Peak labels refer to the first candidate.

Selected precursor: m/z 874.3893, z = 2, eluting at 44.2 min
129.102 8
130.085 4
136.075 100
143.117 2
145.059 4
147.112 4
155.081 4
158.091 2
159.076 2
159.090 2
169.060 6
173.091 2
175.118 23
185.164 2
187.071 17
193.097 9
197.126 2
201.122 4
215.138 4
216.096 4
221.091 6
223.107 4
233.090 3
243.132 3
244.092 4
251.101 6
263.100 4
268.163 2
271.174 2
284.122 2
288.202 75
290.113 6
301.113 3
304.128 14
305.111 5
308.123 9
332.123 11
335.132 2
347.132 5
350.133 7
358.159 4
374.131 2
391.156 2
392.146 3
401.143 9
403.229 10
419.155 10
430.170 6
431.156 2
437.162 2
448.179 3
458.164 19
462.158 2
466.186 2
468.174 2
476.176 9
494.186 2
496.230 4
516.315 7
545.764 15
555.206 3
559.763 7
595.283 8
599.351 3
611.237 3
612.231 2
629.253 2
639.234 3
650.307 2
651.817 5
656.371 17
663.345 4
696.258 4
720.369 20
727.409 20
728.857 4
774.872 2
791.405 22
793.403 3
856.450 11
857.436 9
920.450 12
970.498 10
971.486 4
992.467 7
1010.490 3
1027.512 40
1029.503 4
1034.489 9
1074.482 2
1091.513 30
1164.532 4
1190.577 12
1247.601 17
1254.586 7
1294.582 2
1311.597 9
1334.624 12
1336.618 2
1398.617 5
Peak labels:
136.08  Y immonium
288.20  y2
1027.51  y10-CH4SO
1091.51  y10
175.12  y1
791.41  y7
727.41  y7-CH4SO
720.37  y6
187.07  b2
1247.60  y12-CH4SO
656.37  y6-CH4SO
1334.62  y13-CH4SO
1190.58  y11-CH4SO
920.45  y8
332.12  b3-H2O
856.45  y8-CH4SO
403.23  y3
970.50  y9-CH4SO
419.16  b4-H2O
1311.60  y12
476.18  b5-H2O
308.12  internal-GYS
193.10  internal-GY-CO
1034.49  y9
516.32  y4
350.13  b3
169.06  b2-H2O
290.11  internal-GYS-H2O
221.09  internal-GY
251.10  internal-YS
1398.62  y13
223.11  internal-YS-CO
696.26  b7-H2O
145.06  internal-SG
663.35  y5
216.10  internal-NE-CO
244.09  internal-NE
639.23  b6-H2O
233.09  internal-YS-H2O
599.35  y5-CH4SO
301.11  internal-GNE
1074.48  y10-NH3
159.08  a2
494.19  b5
335.13  internal-YGN
158.09  y1-NH3
437.16  b4
271.17  y2-NH3
Possible sequences: {"EGYSGYGNEAGM(ox)LDLR": "90%"}
PTMs: oxidation on M12
Formula: C73H110N20O28S
Calculated monoisotopic mass: 1746.7519 Da
Precursor error: +6.9 ppm
Share of listed intensity explained: 73%
Protein: LL-diaminopimelate aminotransferase (PTTT1_LOCUS19974, A0A8J9T4L1)
Protein positions: 104-119
Taxon: Phaeodactylum tricornutum
Order not shown by the fragments: E1-G2

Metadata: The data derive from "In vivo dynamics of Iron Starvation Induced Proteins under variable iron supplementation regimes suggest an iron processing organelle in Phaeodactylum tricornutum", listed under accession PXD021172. Organism of origin: Phaeodactylum tricornutum. Proteolysis was carried out with trypsin. Data acquired on Q Exactive Plus.